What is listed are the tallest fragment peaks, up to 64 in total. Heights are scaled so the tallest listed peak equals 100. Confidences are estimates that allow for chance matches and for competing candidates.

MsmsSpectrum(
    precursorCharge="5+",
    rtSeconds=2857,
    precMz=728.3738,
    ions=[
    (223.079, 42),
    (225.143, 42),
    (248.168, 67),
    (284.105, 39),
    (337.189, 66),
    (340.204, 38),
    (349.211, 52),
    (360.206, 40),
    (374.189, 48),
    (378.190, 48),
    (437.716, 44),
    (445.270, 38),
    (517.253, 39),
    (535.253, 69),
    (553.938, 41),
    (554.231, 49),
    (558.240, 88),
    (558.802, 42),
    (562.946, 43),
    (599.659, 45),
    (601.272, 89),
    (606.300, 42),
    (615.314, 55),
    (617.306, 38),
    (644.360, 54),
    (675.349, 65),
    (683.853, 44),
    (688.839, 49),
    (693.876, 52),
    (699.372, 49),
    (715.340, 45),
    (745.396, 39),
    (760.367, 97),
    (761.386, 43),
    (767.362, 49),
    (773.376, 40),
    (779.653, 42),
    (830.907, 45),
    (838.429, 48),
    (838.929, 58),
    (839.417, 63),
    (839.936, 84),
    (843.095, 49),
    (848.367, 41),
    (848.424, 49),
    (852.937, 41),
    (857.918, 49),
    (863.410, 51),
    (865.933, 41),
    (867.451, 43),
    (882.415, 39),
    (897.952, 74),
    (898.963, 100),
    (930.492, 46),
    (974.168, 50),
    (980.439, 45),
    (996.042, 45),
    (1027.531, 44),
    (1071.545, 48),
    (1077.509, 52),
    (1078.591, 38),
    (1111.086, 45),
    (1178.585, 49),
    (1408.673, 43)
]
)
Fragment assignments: 349.211 (y3 +TKT); 897.952 (y15^2+); 535.253 (b5); 760.367 (b8 +PAG); 1077.509 (b11 +MSV); 865.933 (b16^2+); 615.314 (b17^3+ +L); 374.189 (b3-NH3); 517.253 (b5-H2O)
Top candidate: FSRGSPAGMSVQPKNWLPGPC[+45.9877]YRQQRVSKTKT [0.60]

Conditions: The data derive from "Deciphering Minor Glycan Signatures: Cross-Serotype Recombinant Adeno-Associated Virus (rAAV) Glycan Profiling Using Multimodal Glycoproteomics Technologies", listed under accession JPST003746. rAAV preparations enriched with Urtica dioica lectin at protein level, optionally Asp-N digested and glycopeptides re-enriched with UDA; LC-MS/MS on timsTOF fleX for glycopeptide identification. Sample conditions: organism: adeno-associated virus (recombinant vector); material: purified recombinant AAV vector preparation. Peptides were produced with Asp-N as the protease. Acquisition instrument: timsTOF fleX MALDI-2.